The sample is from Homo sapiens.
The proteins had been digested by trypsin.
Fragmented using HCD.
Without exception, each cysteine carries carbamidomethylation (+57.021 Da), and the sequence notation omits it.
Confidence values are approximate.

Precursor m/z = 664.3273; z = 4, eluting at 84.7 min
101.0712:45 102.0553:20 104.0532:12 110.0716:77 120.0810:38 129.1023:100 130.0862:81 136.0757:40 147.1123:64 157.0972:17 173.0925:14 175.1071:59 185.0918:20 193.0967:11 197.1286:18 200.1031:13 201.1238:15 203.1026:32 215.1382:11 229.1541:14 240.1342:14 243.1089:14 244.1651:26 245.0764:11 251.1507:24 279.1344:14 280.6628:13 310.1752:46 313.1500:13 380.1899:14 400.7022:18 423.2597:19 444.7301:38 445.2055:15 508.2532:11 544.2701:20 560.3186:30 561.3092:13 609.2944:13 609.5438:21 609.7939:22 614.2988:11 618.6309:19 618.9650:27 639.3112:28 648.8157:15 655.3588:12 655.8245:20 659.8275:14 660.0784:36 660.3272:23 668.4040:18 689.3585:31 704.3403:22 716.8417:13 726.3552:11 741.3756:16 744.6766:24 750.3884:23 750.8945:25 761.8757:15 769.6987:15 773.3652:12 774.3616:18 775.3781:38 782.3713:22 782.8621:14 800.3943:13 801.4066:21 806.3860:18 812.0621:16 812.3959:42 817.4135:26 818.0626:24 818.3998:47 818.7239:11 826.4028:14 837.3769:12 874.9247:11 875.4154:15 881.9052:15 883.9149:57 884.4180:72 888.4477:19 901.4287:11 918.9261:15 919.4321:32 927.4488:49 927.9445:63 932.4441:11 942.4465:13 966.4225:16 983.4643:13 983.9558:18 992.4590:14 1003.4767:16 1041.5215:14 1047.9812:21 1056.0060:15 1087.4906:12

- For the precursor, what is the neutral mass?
  2653.280 Da, obtained as 4 × (m/z − 1.00728).

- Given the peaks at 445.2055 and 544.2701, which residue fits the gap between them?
  They sit 99.0646 apart, and that matches valine (V) (residue mass 99.0684).

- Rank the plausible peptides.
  {"TTQNVKEPGRYTFEDAQEHIYK": "confident, 99%"}

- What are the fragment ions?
  101.0712 Q immonium | 102.0553 E immonium | 110.0716 H immonium | 120.0810 F immonium | 129.1023 y1-H2O | 130.0862 y1-NH3 | 136.0757 Y immonium | 147.1123 y1 | 175.1071 a2 | 185.0918 b2-H2O | 200.1031 internal AQ | 203.1026 b2 | 243.1089 internal QN | 245.0764 internal ED | 251.1507 internal HI | 280.6628 y4^2 | 310.1752 y2 | 313.1500 b3-H2O | 380.1899 internal EHI | 400.7022 y6-NH3^2 | 423.2597 y3 | 444.7301 y7^2 | 445.2055 b4 | 508.2532 b13^3 | 544.2701 b5 | 560.3186 y4 | 618.6309 y15^3 | 618.9650 y15^3 isotope | 659.8275 parent-H2O^4 | 660.0784 parent-H2O^4 isotope | 660.3272 parent-H2O^4 2nd isotope | 689.3585 y5 | 704.3403 y17^3 | 744.6766 b19^3 | 761.8757 b13^2 | 775.3781 y19^3 | 782.3713 b20^3 | 800.3943 y6-NH3 | 801.4066 b7 | 817.4135 y6 | 818.0626 y20^3 | 818.3998 y20^3 isotope | 826.4028 b14^2 | 874.9247 b15-H2O^2 | 875.4154 b15-NH3^2 | 883.9149 b15^2 | 884.4180 b15^2 isotope | 888.4477 y7 | 918.9261 y15-NH3^2 | 919.4321 b16^2 | 927.4488 y15^2 | 927.9445 y15^2 isotope | 983.4643 b17^2 | 1003.4767 y8 | 1047.9812 b18^2 | 1056.0060 y17^2